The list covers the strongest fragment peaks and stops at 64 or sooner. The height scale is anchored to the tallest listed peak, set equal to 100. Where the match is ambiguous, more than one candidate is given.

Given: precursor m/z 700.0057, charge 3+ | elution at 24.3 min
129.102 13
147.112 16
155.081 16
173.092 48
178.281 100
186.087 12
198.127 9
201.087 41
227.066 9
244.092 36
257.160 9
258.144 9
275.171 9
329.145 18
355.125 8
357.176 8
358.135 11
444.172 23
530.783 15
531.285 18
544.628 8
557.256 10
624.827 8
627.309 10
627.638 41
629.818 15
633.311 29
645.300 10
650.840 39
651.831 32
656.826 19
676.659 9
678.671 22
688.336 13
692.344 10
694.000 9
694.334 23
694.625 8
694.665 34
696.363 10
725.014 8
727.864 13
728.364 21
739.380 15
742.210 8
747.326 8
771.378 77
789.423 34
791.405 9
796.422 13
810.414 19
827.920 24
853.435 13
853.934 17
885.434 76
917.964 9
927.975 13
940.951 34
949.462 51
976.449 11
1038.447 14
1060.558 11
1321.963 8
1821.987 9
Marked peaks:
* 147.112 = y1
* 275.171 = y2
* 810.414 = y6
* 1060.558 = y8
* 530.783 = y8^2+
* 656.826 = y10^2+
* 692.344 = y11^2+
* 727.864 = y12^2+
* 771.378 = y13^2+
* 827.920 = y14^2+
* 885.434 = y15^2+
* 949.462 = y16^2+
* 633.311 = y16^3+
* 201.087 = b2
* 329.145 = b3
* 444.172 = b4
* 557.256 = b5
* 1038.447 = b10
* 976.449 = b17^2+
* 129.102 = y1-H2O
* 257.160 = y2-H2O
* 258.144 = y2-NH3
* 624.827 = y10-CH4SO^2+
* 739.380 = y13-CH4SO^2+
* 853.435 = y15-CH4SO^2+
* 940.951 = y16-NH3^2+
* 173.092 = a2
* 678.671 = precursor-CH4SO^3+
* 694.000 = precursor-H2O^3+
* 694.334 = precursor-NH3^3+
* 244.092 = internal QD
* 357.176 = internal QDL
* 531.285 = y8^2+ 13C
* 694.665 = precursor-NH3^3+ 13C
* 728.364 = y12^2+ 13C
* 853.934 = y15-CH4SO^2+ 13C
Likeliest peptide: AEQDLSAAHDIHFQM[Oxidation]IQK (99%)
Mods: oxidation on M15
Precursor mass error: +0.2 ppm
Share of listed intensity explained: 63%
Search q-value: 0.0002
From protein: PTS system oligo-beta-mannoside-specific EIIA component (gmuA, O05506)
Residues: 51-68
Stretches of unproven order: A1-E2, H9-D10, I11-H12, F13-I16

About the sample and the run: The analysed material came from Bacillus subtilis subsp. subtilis str. 168. Recorded for this sample: strain: 168; material: cells, soluble proteome; treatment: in-cell crosslinking with DSSO; extract: crosslinked peptides enriched by cation exchange and size exclusion chromatography. Proteins were digested with trypsin. Analysis was carried out on Orbitrap Fusion Lumos.